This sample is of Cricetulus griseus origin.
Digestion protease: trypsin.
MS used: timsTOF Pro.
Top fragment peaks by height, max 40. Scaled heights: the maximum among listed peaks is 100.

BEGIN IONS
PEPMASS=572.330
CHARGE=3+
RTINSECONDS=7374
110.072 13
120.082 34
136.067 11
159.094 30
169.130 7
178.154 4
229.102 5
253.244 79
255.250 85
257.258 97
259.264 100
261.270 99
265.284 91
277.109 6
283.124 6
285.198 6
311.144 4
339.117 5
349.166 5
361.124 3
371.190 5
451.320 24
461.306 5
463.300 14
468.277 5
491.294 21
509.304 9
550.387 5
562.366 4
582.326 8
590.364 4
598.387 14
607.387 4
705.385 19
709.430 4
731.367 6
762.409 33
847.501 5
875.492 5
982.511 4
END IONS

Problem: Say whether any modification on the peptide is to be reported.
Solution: Yes, list a TMTpro tag on the N-terminus and a TMTpro tag on K9.

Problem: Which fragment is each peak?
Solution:
y1 +K(+304.21) 451.320
y2 +F 598.387
b1 +(+304.21)-W 491.294
b2 +V 590.364
b3 +D 705.385
b4 +G 762.409
b5 +I 875.492
a1 463.300
a2 562.366
a5 847.501
immonium F 120.082
immonium W 159.094

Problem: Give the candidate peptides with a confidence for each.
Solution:
  (+304.21)-WVDGINQFK(+304.21): 0.99

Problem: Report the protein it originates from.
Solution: Biphenyl hydrolase like (Bphl, G3IEG5), residues 209 to 217.

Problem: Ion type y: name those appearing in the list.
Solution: y1 and y2.